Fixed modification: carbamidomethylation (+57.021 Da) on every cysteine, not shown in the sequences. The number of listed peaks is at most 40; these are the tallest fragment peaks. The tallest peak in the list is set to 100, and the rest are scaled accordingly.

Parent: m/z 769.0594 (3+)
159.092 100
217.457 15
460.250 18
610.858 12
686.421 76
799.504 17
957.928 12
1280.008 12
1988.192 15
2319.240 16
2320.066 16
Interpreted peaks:
ion	m/z
y4	460.250
y6	686.421
y7	799.504
imm W	159.092
Possible sequences:
  AQLACGTGVFDAEWIILVEGR | 0.60

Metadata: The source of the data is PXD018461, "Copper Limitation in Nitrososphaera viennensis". This sample is of Nitrososphaera viennensis EN76 origin. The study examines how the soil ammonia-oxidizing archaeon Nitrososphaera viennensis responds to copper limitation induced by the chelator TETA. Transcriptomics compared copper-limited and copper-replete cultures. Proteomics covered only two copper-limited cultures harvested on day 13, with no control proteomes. Sample conditions: strain: EN76; material: cells; treatment: copper limitation (TETA chelator); time: 13 days; extract: TRIzol protein extract. The proteins were cleaved with trypsin. Instrument = Q Exactive Plus. Fragment m/z values are singly charged equivalents where a charge could be assigned, and as recorded otherwise.